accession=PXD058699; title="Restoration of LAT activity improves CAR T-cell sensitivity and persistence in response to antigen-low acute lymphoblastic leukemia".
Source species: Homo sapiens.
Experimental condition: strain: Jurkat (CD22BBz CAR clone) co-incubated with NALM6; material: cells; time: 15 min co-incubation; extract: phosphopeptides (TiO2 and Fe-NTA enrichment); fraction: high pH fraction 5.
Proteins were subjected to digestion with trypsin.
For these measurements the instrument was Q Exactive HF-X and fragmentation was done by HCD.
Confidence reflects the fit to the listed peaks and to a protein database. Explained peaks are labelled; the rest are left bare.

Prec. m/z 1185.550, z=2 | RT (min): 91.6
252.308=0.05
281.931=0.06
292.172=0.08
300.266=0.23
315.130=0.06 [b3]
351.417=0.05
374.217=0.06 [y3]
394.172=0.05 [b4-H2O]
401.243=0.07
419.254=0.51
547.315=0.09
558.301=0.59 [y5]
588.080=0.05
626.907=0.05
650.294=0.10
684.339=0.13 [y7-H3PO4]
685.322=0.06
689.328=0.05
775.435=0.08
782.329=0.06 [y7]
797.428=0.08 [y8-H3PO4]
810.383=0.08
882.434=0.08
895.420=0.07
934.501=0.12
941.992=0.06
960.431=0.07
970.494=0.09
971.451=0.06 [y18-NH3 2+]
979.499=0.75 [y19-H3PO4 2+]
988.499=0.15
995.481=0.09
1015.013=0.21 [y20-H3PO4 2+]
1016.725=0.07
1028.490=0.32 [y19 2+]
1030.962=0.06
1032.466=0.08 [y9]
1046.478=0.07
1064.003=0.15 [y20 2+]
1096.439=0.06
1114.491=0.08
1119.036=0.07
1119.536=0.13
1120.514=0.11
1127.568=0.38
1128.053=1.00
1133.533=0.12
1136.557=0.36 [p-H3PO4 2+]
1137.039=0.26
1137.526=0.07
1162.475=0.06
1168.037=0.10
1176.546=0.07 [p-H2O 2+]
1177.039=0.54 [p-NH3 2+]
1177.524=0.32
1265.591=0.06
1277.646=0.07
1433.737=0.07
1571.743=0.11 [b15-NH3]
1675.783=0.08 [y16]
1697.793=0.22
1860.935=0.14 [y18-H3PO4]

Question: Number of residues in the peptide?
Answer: 22 amino acid residues.

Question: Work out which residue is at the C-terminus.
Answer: Arginine, R.

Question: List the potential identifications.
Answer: QDAPPWGSGVELTHLGS(+79.97)PSAQR 98%

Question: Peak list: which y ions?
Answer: y3, y5, y7, y9, y16, y19 and y20.

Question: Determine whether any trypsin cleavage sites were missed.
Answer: None present.